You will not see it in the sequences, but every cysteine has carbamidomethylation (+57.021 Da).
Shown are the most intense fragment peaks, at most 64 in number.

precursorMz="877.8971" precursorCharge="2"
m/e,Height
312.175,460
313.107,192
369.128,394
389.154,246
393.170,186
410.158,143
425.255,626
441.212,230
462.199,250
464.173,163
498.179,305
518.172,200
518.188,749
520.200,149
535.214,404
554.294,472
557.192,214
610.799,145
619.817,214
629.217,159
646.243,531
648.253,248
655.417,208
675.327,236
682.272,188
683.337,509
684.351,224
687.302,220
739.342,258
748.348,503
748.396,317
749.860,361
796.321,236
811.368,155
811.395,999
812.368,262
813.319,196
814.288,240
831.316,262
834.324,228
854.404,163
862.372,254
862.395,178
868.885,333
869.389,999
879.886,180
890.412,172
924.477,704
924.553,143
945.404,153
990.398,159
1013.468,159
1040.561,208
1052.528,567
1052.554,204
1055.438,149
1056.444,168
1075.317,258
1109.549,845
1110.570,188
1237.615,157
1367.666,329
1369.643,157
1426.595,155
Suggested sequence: MQEEQGQLQEELHR [99%]
Chemical formula: C71H115N23O27S; Calculated monoisotopic mass: 1753.8053 Da; Observed mass: 1753.780 Da
Peak assignments:
312.175 → y2
425.255 → y3
554.294 → y4
683.337 → y5
811.395 → y6
924.477 → y7
1052.554 → y8
1109.549 → y9
1237.615 → y10
748.348 → y12++
812.368 → y13++
518.188 → b4
646.243 → b5
831.316 → b7
610.799 → y10-NH3++
675.327 → y11-NH3++
739.342 → y12-H2O++
629.217 → b5-NH3
813.319 → b7-H2O
814.288 → b7-NH3
1055.438 → b9-NH3
1426.595 → b12-NH3
868.885 → parent-H2O++
869.389 → parent-NH3++
1056.444 → b9-NH3 13C

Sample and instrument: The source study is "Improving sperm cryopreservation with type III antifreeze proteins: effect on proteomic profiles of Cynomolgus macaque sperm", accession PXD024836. Conditions of this sample: organism: Macaca fascicularis; material: sperm. Digestion: trypsin. Which instrument? timsTOF Pro.